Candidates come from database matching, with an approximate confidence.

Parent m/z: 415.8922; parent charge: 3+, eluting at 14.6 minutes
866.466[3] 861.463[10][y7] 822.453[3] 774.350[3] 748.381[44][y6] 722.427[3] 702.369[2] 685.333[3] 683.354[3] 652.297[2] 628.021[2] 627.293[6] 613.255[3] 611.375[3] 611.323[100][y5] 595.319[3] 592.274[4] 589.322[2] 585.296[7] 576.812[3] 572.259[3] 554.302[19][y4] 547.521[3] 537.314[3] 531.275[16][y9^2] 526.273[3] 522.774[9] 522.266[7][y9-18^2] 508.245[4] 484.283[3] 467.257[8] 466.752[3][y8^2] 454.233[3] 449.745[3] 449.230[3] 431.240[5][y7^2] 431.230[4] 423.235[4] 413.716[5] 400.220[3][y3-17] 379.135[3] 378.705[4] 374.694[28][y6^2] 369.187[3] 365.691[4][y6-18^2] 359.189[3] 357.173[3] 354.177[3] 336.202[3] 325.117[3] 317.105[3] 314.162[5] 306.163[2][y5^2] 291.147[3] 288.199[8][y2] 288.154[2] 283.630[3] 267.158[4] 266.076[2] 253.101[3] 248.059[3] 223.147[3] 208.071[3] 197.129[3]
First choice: AIEALHGHELR 0.99
PTMs: none | Formula: C54H88N18O16 | Error: -6.3 ppm | Intensity explained: 59% | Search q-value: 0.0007 | Protein: RNA-binding protein 14 (RBM14, Q96PK6) | Protein's organism: Homo sapiens

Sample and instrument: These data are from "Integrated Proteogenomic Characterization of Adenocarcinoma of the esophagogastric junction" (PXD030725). Sample: Homo sapiens. Sample details: material: esophagogastric junction tissue. Protease for the digest: trypsin. Spectrometer: autoflex.